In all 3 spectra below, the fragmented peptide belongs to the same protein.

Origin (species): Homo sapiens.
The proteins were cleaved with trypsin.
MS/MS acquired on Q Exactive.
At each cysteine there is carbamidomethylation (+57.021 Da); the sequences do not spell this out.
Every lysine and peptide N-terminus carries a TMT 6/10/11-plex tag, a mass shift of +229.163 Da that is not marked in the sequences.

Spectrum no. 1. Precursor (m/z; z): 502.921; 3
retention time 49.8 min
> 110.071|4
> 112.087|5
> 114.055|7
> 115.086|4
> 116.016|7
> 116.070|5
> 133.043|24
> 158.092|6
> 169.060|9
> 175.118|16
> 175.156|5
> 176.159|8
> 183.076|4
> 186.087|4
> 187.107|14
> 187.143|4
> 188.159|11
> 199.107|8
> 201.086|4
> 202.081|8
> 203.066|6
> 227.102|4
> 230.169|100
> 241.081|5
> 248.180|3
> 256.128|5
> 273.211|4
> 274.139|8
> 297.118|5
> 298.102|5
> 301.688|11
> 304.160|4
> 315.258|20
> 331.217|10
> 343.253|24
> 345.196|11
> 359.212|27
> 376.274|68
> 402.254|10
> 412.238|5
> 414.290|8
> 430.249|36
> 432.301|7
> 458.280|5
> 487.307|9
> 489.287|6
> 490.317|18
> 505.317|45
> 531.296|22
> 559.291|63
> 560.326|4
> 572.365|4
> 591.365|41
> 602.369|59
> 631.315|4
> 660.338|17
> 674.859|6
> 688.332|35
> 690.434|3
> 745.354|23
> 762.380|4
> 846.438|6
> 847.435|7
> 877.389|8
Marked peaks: 376.27 = y(1) +K, 505.32 = y(2) +E, 602.37 = y(3) +P, 301.69 = y(3)^2+, 359.21 = b(1) +E, 430.25 = b(2) +A, 559.29 = b(3) +E, 688.33 = b(4) +E, 745.35 = b(5) +G, 487.31 = y(2)-18, 412.24 = b(2)-18, 331.22 = a(1), 402.25 = a(2), 531.30 = a(3), 660.34 = a(4), 183.08 = AE-18 internal, 199.11 = PE-28 internal, 201.09 = AE internal, 227.10 = PE internal, 133.04 = Imm-C(cam), 230.17 = intact tag
Candidate: EAEEGCPEK (99%)

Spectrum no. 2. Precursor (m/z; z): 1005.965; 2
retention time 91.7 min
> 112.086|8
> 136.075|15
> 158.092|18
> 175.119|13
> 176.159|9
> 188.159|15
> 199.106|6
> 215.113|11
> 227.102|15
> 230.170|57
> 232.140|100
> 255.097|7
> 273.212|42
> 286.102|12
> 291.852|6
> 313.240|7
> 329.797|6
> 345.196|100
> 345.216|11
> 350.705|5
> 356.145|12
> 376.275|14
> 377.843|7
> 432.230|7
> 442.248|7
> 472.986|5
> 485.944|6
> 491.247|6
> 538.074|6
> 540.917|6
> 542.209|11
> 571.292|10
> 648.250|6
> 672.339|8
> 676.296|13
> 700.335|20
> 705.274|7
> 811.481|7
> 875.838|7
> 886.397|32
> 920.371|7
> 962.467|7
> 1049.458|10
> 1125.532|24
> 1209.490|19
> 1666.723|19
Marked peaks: 175.12 = y(1) +R, 232.14 = y(2) +G, 962.47 = y(8), 1125.53 = y(9) +Y, 1666.72 = y(14), 345.20 = b(1) +D, 442.25 = b(2) +P, 571.29 = b(3) +E, 700.34 = b(4) +E, 886.40 = b(6) +AD, 1049.46 = b(7) +Y, 1209.49 = b(8) +C, 158.09 = y(1)-17, 215.11 = y(2)-17, 672.34 = a(4), 199.11 = PE-28 internal, 227.10 = PE internal, 356.15 = PEE internal, 542.21 = PEEAD internal, 705.27 = PEEADY internal, 112.09 = Imm-R-17, 136.08 = Imm-Y, 230.17 = intact tag
Candidate: DPEEADYCIQTLDGR (99%)

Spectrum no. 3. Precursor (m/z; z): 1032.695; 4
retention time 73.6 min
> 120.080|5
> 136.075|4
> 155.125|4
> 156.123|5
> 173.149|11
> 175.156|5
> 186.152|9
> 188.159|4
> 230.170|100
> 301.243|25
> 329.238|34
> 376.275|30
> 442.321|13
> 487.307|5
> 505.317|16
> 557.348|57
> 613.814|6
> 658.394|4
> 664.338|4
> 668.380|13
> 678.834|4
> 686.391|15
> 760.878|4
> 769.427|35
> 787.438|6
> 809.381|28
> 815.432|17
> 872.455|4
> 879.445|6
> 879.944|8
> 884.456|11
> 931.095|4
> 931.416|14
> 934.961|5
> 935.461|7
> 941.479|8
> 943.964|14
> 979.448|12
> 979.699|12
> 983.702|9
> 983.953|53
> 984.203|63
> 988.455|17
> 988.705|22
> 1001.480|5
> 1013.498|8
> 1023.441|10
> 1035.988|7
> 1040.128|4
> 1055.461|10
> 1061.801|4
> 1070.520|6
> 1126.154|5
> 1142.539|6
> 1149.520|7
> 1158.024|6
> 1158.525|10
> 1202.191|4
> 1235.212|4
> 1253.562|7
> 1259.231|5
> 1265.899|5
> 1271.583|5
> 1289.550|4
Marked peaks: 376.28 = y(1) +K, 505.32 = y(2) +E, 668.38 = y(3) +Y, 769.43 = y(4) +T, 884.46 = y(5) +D, 1013.50 = y(6) +E, 1142.54 = y(7) +E, 1271.58 = y(8) +E, 879.45 = y(10)^2+ +KE, 943.96 = y(11)^2+ +E, 1001.48 = y(12)^2+ +D, 329.24 = b(1) +V, 442.32 = b(2) +L, 557.35 = b(3) +D, 686.39 = b(4) +E, 815.43 = b(5) +E, 872.46 = b(6) +G, 487.31 = y(2)-18, 1253.56 = y(8)-18, 934.96 = y(11)-18^2+, 1035.99 = y(13)-98^2+, 1158.02 = y(15)-98^2+, 941.48 = b(7)-98, 1070.52 = b(8)-98, 613.81 = b(9)-98^2+, 809.38 = b(12)-98^2+, 931.42 = b(14)-98^2+, 301.24 = a(1), 658.39 = a(4), 787.44 = a(5), 120.08 = Imm-F, 136.08 = Imm-Y, 230.17 = intact tag, 879.94 = y(10)^2+ 13C, 935.46 = y(11)-18^2+ 13C, 1158.53 = y(15)-98^2+ 13C
Candidate: VLDEEGS(+79.97)EREFDEDS(+79.97)DEKEEEEDTYEK (99%)

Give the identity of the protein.
17S U2 SnRNP complex component HTATSF1 (HTATSF1, O43719).

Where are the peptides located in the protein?
DPEEADYCIQTLDGR (321-335), EAEEGCPEK (457-465), VLDEEGSEREFDEDSDEKEEEEDTYEK (610-636).

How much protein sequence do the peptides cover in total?
Coverage by residue: 51 of 755 (7%).